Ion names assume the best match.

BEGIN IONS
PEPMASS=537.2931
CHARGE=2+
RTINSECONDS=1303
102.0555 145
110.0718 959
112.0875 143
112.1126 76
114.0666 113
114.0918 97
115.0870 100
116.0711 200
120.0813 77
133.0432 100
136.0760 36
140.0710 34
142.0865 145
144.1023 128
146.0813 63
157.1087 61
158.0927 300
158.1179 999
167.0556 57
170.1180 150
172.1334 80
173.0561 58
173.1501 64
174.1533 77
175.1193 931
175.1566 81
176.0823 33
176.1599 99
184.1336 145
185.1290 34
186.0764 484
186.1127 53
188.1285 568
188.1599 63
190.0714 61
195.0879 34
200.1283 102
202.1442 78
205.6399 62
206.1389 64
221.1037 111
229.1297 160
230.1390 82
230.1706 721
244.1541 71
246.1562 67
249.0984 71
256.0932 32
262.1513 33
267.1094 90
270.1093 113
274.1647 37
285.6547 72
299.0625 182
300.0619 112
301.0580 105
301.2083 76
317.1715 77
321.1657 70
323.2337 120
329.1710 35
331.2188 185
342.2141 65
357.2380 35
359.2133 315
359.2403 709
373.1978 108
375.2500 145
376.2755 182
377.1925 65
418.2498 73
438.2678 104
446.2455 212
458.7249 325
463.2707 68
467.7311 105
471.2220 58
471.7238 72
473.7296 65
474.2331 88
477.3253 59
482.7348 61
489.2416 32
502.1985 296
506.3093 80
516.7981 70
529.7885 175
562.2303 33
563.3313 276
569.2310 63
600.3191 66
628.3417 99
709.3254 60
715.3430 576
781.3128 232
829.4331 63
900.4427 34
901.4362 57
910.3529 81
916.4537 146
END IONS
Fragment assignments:
175.1193	y1 +R
246.1562	y2 +A
359.2403	y3 +L
628.3417	y6 +PGD
359.2133	b1 +[TMT6plex]-E
446.2455	b2 +S
600.3191	b4 +PG
715.3430	b5 +D
157.1087	y1-H2O
158.0927	y1-NH3
229.1297	y2-NH3
342.2141	y3-NH3
331.2188	a1
418.2498	a2
270.1093	internal-PGD
102.0555	E immonium
112.0875	R-NH3 immonium
230.1706	whole tag
Best hit: [TMT6plex]-ESPGDLAR
Estimated probability: 99%
Formula: C42[13C]4H77N12[15N]O16
Monoisotopic mass: 1072.5716 Da
Mass error: +0.1 ppm
Intensity explained: 33%
Bond coverage: 6 of 7
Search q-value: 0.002
Source protein: Zinc finger ZZ-type and EF-hand domain-containing protein 1 (Zzef1, Q5SSH7)
Position in protein: 232-239
Taxon: Mus musculus
Neutral mass: 1072.572 Da

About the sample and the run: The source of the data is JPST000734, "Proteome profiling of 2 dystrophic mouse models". Material from Mus musculus was analysed. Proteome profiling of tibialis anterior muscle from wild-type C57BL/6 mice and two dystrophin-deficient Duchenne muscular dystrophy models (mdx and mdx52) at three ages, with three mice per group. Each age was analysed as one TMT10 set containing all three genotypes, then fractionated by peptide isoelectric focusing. Sample details: strain: C57BL/6 background; material: tibialis anterior muscle; health: mixed: healthy and Duchenne muscular dystrophy models; time: 80 weeks of age; multiplexed genotypes: wild type, mdx, mdx52 (3 mice each); fraction: IEF fraction 31. The proteins were cleaved with trypsin. Instrument used: Q Exactive. Fragmentation used: HCD.